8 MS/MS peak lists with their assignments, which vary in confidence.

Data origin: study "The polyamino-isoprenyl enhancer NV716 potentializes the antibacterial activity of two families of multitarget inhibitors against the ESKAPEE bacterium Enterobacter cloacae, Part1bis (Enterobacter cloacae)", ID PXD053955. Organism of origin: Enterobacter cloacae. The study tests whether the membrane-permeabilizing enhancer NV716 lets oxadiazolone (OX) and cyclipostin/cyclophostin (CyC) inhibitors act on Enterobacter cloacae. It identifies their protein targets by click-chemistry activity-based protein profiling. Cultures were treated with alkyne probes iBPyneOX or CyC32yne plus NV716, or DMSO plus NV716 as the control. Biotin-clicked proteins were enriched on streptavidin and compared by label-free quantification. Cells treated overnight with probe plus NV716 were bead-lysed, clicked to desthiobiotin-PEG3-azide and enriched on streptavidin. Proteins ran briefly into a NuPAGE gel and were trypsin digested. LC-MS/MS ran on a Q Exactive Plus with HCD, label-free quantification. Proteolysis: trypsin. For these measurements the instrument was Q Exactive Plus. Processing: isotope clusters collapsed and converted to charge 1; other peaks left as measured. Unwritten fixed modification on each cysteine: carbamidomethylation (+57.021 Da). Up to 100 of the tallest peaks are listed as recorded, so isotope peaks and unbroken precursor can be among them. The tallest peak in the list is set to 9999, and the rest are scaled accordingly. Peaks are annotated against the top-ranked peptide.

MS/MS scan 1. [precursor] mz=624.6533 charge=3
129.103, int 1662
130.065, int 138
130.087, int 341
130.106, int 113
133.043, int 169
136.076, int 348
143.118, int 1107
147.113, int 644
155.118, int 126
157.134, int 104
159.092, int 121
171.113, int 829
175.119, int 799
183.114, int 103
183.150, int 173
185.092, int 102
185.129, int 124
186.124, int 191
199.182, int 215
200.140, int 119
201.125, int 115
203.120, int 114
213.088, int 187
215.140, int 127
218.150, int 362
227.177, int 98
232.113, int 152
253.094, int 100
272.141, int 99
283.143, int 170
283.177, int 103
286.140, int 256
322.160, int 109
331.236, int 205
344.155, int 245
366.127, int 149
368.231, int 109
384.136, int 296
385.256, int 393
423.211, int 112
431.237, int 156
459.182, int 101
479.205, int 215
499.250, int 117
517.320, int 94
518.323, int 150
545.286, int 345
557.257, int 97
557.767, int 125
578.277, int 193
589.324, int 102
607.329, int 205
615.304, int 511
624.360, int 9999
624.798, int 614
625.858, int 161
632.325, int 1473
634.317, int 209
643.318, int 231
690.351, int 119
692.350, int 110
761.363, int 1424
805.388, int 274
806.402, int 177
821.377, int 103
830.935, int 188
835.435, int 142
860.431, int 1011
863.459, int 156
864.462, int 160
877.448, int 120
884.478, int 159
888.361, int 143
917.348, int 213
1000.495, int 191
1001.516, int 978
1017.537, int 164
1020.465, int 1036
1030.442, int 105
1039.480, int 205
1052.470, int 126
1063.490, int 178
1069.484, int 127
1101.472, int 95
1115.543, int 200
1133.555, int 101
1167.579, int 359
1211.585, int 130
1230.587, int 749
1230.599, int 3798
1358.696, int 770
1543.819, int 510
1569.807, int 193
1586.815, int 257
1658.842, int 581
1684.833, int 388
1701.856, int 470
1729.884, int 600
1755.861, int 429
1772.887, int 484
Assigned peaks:
1230.599: y10
632.325: y5
761.363: y6
143.118: a2
1020.465: y8
860.431: y7
171.113: b2
175.119: y1
1358.696: y11
1772.887: y15
1701.856: y14
1755.861: y15-NH3
385.256: y3
1684.833: y14-NH3
545.286: y4
1586.815: y13
286.140: b3
344.155: internal-DGK[Carbamyl]
1115.543: y9-H2O
1569.807: y13-NH3
133.043: imm C(cam)
368.231: y3-NH3
1133.555: y9
Suggested sequence: VADGK[Carbamyl]KPICVESCPLR [likely]; alternatively VADGKK[Carbamyl]PICVESCPLR [unlikely]
The fragments leave the site open.

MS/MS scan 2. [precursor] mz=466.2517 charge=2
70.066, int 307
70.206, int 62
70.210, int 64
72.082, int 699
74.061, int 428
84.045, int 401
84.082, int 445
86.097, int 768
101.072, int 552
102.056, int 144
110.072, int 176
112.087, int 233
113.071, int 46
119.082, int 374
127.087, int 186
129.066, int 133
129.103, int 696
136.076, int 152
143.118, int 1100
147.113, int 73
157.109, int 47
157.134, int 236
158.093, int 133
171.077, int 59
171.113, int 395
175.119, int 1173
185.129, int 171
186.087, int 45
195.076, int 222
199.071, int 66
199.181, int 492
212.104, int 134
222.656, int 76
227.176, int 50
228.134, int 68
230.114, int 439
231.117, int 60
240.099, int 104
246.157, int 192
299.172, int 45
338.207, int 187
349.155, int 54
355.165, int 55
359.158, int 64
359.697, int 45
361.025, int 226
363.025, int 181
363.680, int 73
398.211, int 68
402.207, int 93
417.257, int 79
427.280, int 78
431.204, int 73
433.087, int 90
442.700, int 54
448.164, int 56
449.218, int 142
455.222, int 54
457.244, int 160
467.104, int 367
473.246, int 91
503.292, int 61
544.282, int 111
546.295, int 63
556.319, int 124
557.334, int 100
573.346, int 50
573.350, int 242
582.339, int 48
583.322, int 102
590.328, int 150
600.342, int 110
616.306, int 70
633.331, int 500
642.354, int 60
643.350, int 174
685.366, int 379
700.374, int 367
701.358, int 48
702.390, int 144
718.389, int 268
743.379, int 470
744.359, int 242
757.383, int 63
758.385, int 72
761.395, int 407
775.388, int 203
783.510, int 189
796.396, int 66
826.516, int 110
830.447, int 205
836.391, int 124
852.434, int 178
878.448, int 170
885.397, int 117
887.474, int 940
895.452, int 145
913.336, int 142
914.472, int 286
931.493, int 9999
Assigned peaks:
931.493: parent
175.119: y1
143.118: a2
72.082: imm V
101.072: imm Q
633.331: y5
743.379: y6-H2O
761.395: y6
84.045: imm E-H2O
171.113: b2
744.359: y6-NH3
112.087: imm R-NH3
246.157: y2
457.244: parent-H2O 2+
102.056: imm E
158.093: y1-NH3
417.257: y3
616.306: y5-NH3
546.295: y4
757.383: b7
157.109: y1-H2O
299.172: b3
Suggested sequence: AVQSEK[Carbamyl]AR [probable]
Precursor error: +0.6 ppm; Bonds covered: 6 of 7

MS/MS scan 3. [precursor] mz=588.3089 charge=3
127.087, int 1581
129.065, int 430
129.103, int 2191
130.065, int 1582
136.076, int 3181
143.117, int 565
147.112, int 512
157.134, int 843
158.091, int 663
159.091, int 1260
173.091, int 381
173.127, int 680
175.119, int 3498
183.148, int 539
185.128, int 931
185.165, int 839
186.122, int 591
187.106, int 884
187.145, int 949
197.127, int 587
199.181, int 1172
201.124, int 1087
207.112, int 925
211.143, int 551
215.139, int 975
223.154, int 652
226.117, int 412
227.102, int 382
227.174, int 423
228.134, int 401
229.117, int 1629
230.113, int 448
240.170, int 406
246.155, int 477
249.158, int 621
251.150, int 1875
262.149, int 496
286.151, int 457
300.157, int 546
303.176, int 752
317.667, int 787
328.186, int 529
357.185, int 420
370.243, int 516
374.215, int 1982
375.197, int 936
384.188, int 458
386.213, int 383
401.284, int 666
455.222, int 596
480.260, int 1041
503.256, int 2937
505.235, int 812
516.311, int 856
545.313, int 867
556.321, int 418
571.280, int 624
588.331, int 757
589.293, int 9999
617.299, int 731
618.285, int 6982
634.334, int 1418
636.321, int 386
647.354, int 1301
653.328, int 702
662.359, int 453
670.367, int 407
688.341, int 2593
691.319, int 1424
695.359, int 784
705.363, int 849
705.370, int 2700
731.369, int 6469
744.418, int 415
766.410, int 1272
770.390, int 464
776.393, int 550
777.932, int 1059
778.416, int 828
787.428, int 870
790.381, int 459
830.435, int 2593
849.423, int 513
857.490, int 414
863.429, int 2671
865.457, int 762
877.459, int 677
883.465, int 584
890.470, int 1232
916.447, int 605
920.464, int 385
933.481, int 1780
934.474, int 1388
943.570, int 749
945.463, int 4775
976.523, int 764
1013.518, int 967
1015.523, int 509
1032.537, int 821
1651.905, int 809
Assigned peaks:
618.285: y6
731.369: y7
945.463: y9
175.119: y1
503.256: y5
705.370: b6
688.341: b6-NH3
830.435: y8
374.215: y4
251.150: b2
933.481: b8
229.117: internal-ID
634.334: b5
934.474: b8 isotope
201.124: internal-ID-CO
185.128: internal-AI
157.134: internal-AI-CO
1032.537: b9
317.667: b5 2+
695.359: b12 2+
303.176: y3
617.299: b5-NH3
158.091: y1-NH3
223.154: a2
916.447: b8-NH3
455.222: internal-PDK[Carbamyl]A
211.143: internal-LP
300.157: internal-AID
183.148: internal-LP-CO
328.186: internal-IDV
1015.523: b9-NH3
246.155: y2
384.188: internal-PDK[Carbamyl]
286.151: y3-NH3
129.065: internal-AG
357.185: y4-NH3
Suggested sequence: HLPDK[Carbamyl]AIDVIDEAGAR [probable]
Precursor error: +2.2 ppm; Bonds covered: 12 of 15

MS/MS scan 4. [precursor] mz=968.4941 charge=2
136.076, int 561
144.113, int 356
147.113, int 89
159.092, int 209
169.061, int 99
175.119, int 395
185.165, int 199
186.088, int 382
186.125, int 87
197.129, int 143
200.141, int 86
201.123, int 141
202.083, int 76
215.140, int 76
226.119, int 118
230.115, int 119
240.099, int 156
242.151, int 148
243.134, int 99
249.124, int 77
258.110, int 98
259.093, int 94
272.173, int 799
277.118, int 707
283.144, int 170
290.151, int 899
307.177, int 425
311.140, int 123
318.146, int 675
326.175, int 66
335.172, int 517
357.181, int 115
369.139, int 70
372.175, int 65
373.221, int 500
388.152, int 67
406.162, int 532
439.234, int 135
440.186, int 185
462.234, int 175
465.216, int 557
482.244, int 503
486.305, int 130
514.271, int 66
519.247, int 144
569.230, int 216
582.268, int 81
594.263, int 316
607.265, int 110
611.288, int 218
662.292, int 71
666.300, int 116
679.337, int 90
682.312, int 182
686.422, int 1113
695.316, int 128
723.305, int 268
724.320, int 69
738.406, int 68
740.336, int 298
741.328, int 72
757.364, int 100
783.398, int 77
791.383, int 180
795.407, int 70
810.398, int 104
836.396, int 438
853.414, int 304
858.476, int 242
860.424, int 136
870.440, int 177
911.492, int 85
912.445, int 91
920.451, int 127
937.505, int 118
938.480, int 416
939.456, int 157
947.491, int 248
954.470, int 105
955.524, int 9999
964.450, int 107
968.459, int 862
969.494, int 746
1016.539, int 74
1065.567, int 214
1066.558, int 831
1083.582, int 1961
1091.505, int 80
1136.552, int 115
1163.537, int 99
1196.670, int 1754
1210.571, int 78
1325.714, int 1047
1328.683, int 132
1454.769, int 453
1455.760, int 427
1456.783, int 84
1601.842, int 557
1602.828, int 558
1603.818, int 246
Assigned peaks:
955.524: y9
1083.582: y10
1196.670: y11
686.422: y6
1325.714: y12
1066.558: y10-NH3
272.173: y2
277.118: internal-FE
318.146: b2-NH3
136.076: imm Y
1602.828: y14 isotope
1601.842: y14
465.216: b3-NH3
406.162: internal-FEE
335.172: b2
482.244: b3
373.221: y3
1454.769: y13
836.396: b6-NH3
1455.760: y13 isotope
307.177: a2
175.119: y1
144.113: a1
594.263: b4-NH3
853.414: b6
740.336: b5
723.305: b5-NH3
1603.818: y14 2nd isotope
858.476: y8
611.288: b4
569.230: internal-YFEE
1065.567: y10-H2O
440.186: internal-YFE
283.144: internal-QPG
242.151: internal-LQ
519.247: internal-FEEL
197.129: internal-LT-H2O
201.123: internal-SL
486.305: y4
311.140: internal-YF
937.505: y9-H2O
226.119: internal-QP
964.450: b7-NH3
243.134: internal-EL
259.093: internal-EE
1456.783: y13 2nd isotope
249.124: internal-FE-CO
215.140: internal-LT
741.328: b5 isotope
724.320: b5-NH3 isotope
388.152: internal-FEE-H2O
372.175: internal-EEL
Suggested sequence: K[Carbamyl]YFEELQPGDSLLTPR [likely]; alternatively [Carbamyl]-KYFEELQPGDSLLTPR [unlikely]
The fragments leave the site open.

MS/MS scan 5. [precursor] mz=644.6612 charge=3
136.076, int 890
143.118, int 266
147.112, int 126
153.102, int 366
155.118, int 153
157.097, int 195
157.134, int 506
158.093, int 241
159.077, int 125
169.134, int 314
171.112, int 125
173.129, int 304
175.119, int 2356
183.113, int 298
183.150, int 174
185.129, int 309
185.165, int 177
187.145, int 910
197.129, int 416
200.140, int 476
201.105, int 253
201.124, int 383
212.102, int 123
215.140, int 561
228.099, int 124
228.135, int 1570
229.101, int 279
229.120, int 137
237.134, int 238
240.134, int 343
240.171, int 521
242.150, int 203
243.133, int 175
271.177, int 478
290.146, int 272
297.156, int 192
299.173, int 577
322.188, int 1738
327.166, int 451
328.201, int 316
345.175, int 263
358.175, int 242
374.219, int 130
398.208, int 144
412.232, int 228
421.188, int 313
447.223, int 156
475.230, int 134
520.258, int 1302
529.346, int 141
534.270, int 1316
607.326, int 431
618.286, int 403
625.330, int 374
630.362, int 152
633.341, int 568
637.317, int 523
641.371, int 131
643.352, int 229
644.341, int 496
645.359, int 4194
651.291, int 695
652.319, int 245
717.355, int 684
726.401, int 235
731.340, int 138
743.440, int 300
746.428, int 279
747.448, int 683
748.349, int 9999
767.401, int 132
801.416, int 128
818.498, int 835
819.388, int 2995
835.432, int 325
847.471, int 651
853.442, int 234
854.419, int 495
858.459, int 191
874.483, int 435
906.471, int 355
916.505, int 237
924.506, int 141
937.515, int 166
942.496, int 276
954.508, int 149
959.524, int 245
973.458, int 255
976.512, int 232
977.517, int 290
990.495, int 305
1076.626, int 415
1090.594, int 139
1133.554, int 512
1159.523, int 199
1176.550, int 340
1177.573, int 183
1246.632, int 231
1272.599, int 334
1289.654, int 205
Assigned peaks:
748.349: y6
819.388: y7
175.119: y1
228.135: b3
520.258: y4
651.291: y5
299.173: b4
157.134: internal-LA-CO
271.177: a4
200.140: a3
201.124: internal-TV
625.330: b8-H2O
1176.550: y10
1272.599: y11-NH3
421.188: y3
185.129: internal-LA
990.495: y8
173.129: internal-TV-CO
183.113: internal-TV-H2O
229.101: internal-PM
942.496: b11
290.146: y2
143.118: internal-GL-CO
345.175: internal-GSTV
973.458: y8-NH3
201.105: internal-PM-CO
358.175: internal-DAK[Carbamyl]
158.093: y1-NH3
853.442: b10-H2O
242.150: internal-GLA
1159.523: y10-NH3
1177.573: y10 isotope
229.120: internal-LD
171.112: internal-GL
Suggested sequence: GGLAGSTVLDAK[Carbamyl]APMVMDR [probable]
Precursor error: +0.7 ppm; Bonds covered: 11 of 18

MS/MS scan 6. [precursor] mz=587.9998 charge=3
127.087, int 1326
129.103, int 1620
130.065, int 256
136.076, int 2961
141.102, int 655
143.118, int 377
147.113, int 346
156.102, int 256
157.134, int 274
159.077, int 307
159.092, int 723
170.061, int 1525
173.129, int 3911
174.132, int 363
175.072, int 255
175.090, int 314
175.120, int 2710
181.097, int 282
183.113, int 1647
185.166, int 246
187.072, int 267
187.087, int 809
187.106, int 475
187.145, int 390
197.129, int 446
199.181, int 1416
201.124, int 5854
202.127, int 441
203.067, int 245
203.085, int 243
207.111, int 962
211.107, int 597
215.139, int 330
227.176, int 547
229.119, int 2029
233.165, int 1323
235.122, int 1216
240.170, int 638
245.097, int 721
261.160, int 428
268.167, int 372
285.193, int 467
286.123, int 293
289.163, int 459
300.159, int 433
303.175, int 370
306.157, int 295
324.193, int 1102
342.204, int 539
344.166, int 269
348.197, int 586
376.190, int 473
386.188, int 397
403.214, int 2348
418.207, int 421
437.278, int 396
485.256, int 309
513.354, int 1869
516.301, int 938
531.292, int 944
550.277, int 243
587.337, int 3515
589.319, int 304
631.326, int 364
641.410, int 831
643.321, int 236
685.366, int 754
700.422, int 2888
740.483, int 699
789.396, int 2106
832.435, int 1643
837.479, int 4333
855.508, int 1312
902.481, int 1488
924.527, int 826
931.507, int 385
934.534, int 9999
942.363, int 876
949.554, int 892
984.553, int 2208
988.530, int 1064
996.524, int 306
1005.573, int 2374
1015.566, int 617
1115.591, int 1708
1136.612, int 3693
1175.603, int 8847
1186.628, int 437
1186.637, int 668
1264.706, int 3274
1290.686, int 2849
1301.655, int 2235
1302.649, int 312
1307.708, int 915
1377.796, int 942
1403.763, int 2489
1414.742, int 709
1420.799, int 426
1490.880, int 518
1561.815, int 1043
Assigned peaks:
934.534: y8
201.124: a2
837.479: y7
1136.612: y10
700.422: y6
1290.686: y11-NH3
175.120: y1
1403.763: y12-NH3
1005.573: y9
403.214: y3
229.119: b2
199.181: internal-LL-CO
235.122: internal-PH
324.193: b3-H2O
516.301: y4
1307.708: y11
211.107: b2-H2O
227.176: internal-LL
342.204: b3
285.193: internal-LK[Carbamyl]
202.127: a2 isotope
1420.799: y12
386.188: y3-NH3
437.278: b4-H2O
175.090: internal-MA-CO
306.157: internal-APH
203.085: internal-MA
Suggested sequence: EVLLK[Carbamyl]MAPHLAIPMR [probable]
Precursor error: -1.0 ppm; Bonds covered: 11 of 14

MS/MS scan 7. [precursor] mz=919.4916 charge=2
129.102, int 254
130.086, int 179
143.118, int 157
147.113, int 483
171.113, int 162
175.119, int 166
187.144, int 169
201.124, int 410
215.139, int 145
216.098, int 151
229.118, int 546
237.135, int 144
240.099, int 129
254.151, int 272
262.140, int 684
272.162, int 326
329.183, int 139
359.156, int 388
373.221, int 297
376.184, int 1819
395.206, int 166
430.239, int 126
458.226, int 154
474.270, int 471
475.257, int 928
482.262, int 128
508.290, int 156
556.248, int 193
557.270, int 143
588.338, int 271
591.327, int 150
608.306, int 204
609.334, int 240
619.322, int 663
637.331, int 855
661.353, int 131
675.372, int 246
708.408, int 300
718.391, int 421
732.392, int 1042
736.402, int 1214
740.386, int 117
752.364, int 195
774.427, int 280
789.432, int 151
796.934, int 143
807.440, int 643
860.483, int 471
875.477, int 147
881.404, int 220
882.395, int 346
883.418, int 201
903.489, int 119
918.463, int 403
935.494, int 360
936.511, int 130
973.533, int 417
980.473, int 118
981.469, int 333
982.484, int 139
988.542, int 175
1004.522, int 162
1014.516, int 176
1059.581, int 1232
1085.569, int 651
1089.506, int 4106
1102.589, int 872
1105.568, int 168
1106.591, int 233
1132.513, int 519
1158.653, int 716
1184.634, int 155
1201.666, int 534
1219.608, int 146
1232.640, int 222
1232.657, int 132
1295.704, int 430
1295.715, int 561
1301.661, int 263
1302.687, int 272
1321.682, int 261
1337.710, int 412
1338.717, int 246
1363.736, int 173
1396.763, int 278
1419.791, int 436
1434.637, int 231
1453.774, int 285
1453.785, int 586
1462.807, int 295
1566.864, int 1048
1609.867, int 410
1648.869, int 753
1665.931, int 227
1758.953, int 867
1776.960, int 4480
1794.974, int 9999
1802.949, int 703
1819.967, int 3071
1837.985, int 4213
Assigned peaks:
1837.985: parent
376.184: y3
736.402: b7
732.392: y7
475.257: y4
1102.589: y10
637.331: b6
262.140: y2
619.322: b6-H2O
1085.569: y10-NH3
807.440: b8
229.118: b2
1201.666: y11
147.113: y1
718.391: b7-H2O
1609.867: y15
201.124: a2
359.156: y3-NH3
935.494: b9
272.162: internal-LGT
708.408: a7
1462.807: b14
254.151: internal-LGT-H2O
588.338: y5
1321.682: y12-NH3
129.102: y1-H2O
675.372: y6
609.334: a6
1106.591: b10
1232.640: b12-H2O
130.086: y1-NH3
1014.516: y9-NH3
1363.736: b13
395.206: internal-GTHV
1184.634: y11-NH3
458.226: y4-NH3
789.432: b8-H2O
796.934: y15-NH3 2+
661.353: y12-NH3 2+
936.511: b9 isotope
482.262: b5-H2O
903.489: y8
740.386: y14-NH3 2+
Suggested sequence: EVLGTHVAQK[Carbamyl]GSLVNDK [probable]
Precursor error: -0.4 ppm; Bonds covered: 12 of 16

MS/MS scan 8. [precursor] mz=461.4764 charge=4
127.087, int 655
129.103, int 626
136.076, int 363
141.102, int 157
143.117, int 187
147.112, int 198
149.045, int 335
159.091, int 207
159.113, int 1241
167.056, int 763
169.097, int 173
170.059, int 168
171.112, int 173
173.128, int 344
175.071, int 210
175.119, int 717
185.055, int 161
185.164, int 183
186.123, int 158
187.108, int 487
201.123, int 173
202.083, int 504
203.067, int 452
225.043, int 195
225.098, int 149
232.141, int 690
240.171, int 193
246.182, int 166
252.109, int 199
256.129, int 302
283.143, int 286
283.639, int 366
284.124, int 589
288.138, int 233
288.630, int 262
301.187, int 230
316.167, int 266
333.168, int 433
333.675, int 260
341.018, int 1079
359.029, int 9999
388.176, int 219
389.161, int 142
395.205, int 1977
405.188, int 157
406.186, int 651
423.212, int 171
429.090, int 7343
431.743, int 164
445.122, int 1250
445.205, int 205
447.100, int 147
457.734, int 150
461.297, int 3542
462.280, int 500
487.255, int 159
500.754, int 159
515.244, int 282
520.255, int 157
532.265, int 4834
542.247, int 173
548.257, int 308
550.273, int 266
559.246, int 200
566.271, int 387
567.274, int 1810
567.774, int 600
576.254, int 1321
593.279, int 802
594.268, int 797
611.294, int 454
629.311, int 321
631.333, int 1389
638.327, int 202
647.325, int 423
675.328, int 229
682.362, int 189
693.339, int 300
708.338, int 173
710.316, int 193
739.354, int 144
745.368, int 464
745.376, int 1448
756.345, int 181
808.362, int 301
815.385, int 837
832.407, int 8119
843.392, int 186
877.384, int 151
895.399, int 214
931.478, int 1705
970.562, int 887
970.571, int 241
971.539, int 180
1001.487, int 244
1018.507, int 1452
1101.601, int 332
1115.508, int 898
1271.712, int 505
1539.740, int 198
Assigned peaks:
832.407: y7
532.265: y4
395.205: y3
567.274: y10 2+
931.478: y8
1018.507: y9
745.376: y6
631.333: y5
159.113: internal-SV-CO
815.385: y7-NH3
593.279: b5-H2O
594.268: b5-NH3
175.119: y1
232.141: y2
406.186: b3-NH3
567.774: y10 2+ isotope
202.083: internal-SN
187.108: internal-SV
611.294: b5
203.067: internal-DS
647.325: b12-H2O 2+
136.076: imm Y
173.128: internal-TV-CO
808.362: b7-NH3
693.339: b6-NH3
515.244: y4-NH3
316.167: y5 2+
1001.487: y9-NH3
895.399: b8-NH3
175.071: internal-DS-CO
252.109: internal-NH
1539.740: y14-H2O
169.097: internal-SV-H2O
201.123: internal-TV
423.212: b3
185.055: internal-DS-H2O
500.754: y9-H2O 2+
457.734: y8-NH3 2+
225.098: internal-HS
Suggested sequence: K[Carbamyl]NHSTVDSVSNVHYGR [possible]; alternatively [Carbamyl]-KNHSTVDSVSNVHYGR [unlikely]
The fragments leave the site open.